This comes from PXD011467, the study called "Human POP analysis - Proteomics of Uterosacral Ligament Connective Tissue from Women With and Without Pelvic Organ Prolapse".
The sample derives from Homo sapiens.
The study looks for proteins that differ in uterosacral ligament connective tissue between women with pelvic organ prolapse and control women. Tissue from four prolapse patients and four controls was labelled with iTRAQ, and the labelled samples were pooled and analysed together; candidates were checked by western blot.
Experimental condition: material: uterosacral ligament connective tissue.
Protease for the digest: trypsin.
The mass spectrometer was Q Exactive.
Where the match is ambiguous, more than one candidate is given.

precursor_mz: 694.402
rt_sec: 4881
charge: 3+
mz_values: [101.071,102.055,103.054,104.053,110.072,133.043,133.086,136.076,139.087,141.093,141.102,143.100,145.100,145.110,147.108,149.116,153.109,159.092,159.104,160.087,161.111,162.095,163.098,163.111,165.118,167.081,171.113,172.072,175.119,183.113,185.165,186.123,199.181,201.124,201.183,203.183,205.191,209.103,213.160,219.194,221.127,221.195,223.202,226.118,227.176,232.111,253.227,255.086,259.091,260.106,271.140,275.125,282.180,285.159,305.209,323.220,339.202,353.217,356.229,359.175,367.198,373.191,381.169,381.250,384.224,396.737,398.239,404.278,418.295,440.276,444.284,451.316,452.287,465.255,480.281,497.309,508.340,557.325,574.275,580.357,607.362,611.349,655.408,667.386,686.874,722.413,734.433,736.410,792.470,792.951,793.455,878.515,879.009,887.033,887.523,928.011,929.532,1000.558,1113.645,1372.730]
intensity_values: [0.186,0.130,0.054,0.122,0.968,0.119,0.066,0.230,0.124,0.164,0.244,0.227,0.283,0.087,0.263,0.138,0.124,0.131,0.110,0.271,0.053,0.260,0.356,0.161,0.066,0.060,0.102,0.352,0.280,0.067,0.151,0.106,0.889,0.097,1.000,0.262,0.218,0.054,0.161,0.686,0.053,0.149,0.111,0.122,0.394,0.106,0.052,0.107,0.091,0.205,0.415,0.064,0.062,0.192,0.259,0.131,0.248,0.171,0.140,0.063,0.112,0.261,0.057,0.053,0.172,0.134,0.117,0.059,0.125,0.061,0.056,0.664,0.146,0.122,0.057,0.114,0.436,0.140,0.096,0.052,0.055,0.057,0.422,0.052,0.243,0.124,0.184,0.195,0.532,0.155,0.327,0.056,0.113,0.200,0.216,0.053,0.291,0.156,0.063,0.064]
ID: LLGNVLVC[Carbamidomethyl]VLAHHFGK[iTRAQ8plex] - 0.99
Mods: carbamidomethylation on C8 and an iTRAQ 8-plex tag on K16 | Calculated monoisotopic mass: 2080.1922 Da | Intensity explained: 37% | Bond coverage: 12 of 15 | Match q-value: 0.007 | Protein: Hemoglobin subunit beta (HBB, P68871) | Position in protein: 106-121 | Species: Homo sapiens | Neutral mass: 2080.184 Da | Residues the ladder does not order: G3-N4, C8-V9
Annotated peaks: 110.072 [H immonium]; 199.181 [a2]; 451.316 [y1]; 792.470 [y4]; 508.340 [y2]; 655.408 [y3]; 271.140 [GNV internal]; 227.176 [b2]; 929.532 [y5]; 373.191 [LVC[Carbamidomethyl] internal]; 686.874 [y9++]; 736.410 [y10++]; 384.224 [LGNV internal]; 1000.558 [y6]; 792.951 [y11++]; 557.325 [y7++]; 396.737 [y4++]; 133.043 [C(cam) immonium]; 398.239 [b4]; 497.309 [b5]; 1372.730 [y9]; 1113.645 [y7]; 359.175 [VC[Carbamidomethyl]V internal]; 480.281 [b5-NH3]; 928.011 [y14++]